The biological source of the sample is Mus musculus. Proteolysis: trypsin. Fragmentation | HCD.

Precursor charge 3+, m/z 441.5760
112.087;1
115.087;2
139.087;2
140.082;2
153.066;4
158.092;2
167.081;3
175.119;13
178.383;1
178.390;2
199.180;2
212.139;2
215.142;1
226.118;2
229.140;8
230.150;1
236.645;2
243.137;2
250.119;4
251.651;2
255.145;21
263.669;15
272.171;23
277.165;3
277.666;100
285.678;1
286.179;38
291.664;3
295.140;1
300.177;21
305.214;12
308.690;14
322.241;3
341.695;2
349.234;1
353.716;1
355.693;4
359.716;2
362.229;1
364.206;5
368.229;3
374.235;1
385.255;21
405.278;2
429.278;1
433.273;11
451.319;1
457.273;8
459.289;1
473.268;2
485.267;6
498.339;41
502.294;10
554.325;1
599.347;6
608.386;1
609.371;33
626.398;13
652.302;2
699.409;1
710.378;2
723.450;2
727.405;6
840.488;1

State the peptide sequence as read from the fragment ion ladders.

The 3+ precursor ion, m/z 441.5760, has neutral mass 1321.706 Da.

In the y series, reading runs from the C-terminus and begins at water plus a proton (19.018):
y1 175.119: +156.101 = R
y2 272.171: +97.052 = P
y3 385.255: +113.084 = L/I
y4 498.339: +113.084 = L/I
y5 626.398: +128.059 = Q
y6 723.450: +97.052 = P
Gap between the last y ion and the whole peptide (MH+): 599.26 = residues not identified by this step

From these steps alone: [gap 599.26]PQLLPR. Mass does not tell L from I, so L stands for either.

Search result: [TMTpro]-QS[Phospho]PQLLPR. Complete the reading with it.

599.26: [TMTpro]-QS[Phospho], 599.264 by calculation
Calculated mass 1321.708 Da; observed 1321.706 Da.

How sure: 99%
Labelled peaks:
imm(R-NH3)	112.09
y(1)-NH3	158.09
y(1)	175.12
int. PQ	226.12
y(2)-NH3	255.15
y(2)	272.17
cleaved tag	305.21
y(6)-NH3 2+	353.72
y(6) 2+	362.23
y(3)-NH3	368.23
y(3)	385.26
a(1)	405.28
b(1)	433.27
y(4)	498.34
b(2)-H3PO4	502.29
b(3)-H3PO4	599.35
y(5)-NH3	609.37
y(5)	626.40
y(6)	723.45
b(4)-H3PO4	727.41
b(5)-H3PO4	840.49